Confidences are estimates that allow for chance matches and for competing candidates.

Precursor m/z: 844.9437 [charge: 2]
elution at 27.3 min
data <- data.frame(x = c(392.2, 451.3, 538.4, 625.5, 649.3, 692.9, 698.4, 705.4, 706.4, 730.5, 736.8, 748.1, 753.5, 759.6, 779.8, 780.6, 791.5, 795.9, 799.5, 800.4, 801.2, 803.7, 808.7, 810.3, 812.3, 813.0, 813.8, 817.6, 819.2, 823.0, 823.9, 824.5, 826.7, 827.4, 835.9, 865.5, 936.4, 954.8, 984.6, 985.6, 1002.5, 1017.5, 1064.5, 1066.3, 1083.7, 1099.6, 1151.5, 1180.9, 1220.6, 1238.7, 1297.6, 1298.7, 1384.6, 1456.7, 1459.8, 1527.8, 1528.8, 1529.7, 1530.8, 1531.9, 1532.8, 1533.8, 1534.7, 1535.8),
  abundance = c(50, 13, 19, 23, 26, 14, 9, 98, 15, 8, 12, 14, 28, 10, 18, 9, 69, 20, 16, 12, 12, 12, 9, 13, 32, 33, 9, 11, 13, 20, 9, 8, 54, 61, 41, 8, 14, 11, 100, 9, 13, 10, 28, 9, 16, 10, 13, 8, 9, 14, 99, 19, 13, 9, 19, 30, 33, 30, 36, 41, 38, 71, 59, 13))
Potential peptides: {"[TMTpro]-SPTDC[Carbamidomethyl]AQSSK[TMTpro]": 0.99}
Bond coverage: 8 of 9
Species: Homo sapiens
Precursor neutral mass: 1687.873 Da
Order not fixed by the main ion series: P2-T3
Fragment matches:
mz,ion
392.2,b1
451.3,y1
538.4,y2
625.5,y3
649.3,y9²⁺
705.4,b4
706.4,b4 iso1
753.5,y4
824.5,y5
835.9,parent-H2O²⁺
865.5,b5
936.4,b6
984.6,y6
985.6,y6 iso1
1064.5,b7
1099.6,y7
1151.5,b8
1220.6,b9-H2O
1238.7,b9
1297.6,y9
1298.7,y9 iso1

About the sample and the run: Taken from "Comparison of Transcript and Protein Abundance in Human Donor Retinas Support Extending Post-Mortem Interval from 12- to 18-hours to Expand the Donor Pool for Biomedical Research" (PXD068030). The analysed material came from Homo sapiens. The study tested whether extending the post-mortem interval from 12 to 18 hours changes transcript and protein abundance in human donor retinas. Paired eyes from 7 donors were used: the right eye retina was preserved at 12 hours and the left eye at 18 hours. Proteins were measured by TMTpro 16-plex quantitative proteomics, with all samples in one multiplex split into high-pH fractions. Sample conditions: material: retina (macular punch inferior to fovea); mixed in multiplex: post-mortem interval 12 h and 18 h, 7 donors; fraction: high pH fraction 22% acetonitrile. Proteins were proteolysed with trypsin. Instrument and fragmentation method: Orbitrap Eclipse, CID. Fragment m/z values are accurate only to about 0.5.